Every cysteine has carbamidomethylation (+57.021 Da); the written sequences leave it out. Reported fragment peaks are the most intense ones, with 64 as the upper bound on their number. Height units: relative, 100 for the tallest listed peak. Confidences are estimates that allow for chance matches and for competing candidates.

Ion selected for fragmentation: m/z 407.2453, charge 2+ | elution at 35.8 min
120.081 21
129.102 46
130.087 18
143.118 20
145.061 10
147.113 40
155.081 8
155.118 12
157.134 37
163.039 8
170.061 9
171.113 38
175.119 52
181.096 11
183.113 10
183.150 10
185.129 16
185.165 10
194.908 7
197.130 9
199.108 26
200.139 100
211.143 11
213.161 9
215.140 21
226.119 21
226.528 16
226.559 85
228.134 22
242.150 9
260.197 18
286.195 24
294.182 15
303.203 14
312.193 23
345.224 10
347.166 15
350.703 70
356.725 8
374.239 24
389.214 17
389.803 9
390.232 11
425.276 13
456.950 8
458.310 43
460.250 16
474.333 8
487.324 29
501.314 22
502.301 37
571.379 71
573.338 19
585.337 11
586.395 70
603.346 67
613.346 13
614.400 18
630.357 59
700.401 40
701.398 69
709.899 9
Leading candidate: IPTLVDR - 0.95
Elemental formula: C36H64N10O11
Calculated monoisotopic mass: 812.4756 Da
Matched intensity: 23%
Bonds covered: 5 of 6
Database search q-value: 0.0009
Precursor neutral mass: 812.476 Da
Order not fixed by the main ion series: V5-D6
Fragment matches:
175.119 → y1 +R
389.214 → y3 +VD
502.301 → y4 +L
603.346 → y5 +T
700.401 → y6 +P
350.703 → y6 2+
211.143 → b2 +IP
312.193 → b3 +T
425.276 → b4 +L
585.337 → y5-H2O
294.182 → b3-H2O
183.150 → a2
Another precursor seems to contribute: NIVLAGVK (2+), giving y1 147.113, b2 228.134, y3 303.203, y4 374.239, y5 487.324, y6 586.395

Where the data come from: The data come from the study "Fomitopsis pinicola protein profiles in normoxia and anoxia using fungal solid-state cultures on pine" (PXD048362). In terms of species, the sample is from Fomitopsis pinicola. Proteins were cut into peptides with trypsin. The measurements were made on Orbitrap Exploris 480.